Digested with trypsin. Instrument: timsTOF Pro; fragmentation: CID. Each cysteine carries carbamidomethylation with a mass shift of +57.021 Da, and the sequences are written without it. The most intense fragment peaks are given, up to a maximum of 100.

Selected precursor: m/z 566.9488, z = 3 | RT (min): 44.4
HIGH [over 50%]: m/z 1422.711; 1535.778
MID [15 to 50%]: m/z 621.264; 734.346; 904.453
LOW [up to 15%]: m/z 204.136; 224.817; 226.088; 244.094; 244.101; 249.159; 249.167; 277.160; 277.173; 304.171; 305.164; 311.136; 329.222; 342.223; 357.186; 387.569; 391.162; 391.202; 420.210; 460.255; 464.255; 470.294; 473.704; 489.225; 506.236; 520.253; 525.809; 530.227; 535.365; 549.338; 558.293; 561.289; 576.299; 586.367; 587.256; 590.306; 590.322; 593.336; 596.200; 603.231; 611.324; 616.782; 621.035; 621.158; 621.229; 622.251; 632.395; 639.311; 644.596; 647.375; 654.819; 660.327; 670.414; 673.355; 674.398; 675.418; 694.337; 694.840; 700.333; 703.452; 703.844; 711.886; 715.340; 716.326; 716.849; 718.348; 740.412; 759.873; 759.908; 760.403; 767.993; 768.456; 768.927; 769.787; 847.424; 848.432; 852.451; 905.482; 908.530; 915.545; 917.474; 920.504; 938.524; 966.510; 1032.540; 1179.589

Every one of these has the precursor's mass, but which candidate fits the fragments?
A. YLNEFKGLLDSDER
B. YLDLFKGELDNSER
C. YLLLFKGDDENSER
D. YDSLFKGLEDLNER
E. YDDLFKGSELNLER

A, YLNEFKGLLDSDER.

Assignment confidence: 0.99
Assignments:
  244.094 internal-NE
  249.159 a2
  277.160 b2
  311.136 y5++
  391.202 b3
  520.253 b4
  561.289 p-NH3+++
  590.306 y10++
  603.231 y5-H2O
  621.264 y5
  654.819 y11++
  716.326 y6-H2O
  734.346 y6
  759.873 y13-NH3++
  847.424 y7
  904.453 y8
  1032.540 y9
  1179.589 y10
  1422.711 y12
  1535.778 y13